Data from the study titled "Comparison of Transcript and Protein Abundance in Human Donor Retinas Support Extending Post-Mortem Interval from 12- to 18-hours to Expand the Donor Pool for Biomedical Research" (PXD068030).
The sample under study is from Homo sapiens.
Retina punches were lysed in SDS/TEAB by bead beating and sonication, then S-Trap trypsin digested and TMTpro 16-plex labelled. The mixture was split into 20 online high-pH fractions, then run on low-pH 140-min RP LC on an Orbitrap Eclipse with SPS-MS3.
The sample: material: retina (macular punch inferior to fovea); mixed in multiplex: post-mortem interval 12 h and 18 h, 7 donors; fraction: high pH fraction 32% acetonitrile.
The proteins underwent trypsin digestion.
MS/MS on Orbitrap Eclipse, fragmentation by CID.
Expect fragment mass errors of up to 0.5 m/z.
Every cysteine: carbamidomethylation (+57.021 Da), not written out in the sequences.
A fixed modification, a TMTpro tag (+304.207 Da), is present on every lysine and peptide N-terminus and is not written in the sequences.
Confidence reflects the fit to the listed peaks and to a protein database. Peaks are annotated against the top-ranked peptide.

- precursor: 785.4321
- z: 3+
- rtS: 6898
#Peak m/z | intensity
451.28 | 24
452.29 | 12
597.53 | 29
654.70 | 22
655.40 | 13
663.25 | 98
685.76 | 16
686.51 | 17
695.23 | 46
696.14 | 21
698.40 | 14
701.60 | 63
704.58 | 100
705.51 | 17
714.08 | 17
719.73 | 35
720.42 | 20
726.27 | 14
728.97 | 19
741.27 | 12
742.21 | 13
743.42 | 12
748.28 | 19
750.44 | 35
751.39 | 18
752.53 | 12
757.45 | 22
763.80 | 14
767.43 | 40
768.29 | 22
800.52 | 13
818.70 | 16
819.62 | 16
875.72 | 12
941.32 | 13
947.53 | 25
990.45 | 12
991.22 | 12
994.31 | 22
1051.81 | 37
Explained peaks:
mz,ion
947.53,y5
695.23,y9 2+
597.53,b8 2+
704.58,b10 2+ +DV
994.31,b12 2+ +FK
1051.81,b13 2+ +N(deam)
800.52,y4 or b5-H2O
Peptide call: LLDTAFDLDVFKN(deam)FS
Probability: 65%
Alternative assignments: none close
Precursor neutral mass: 2353.274 Da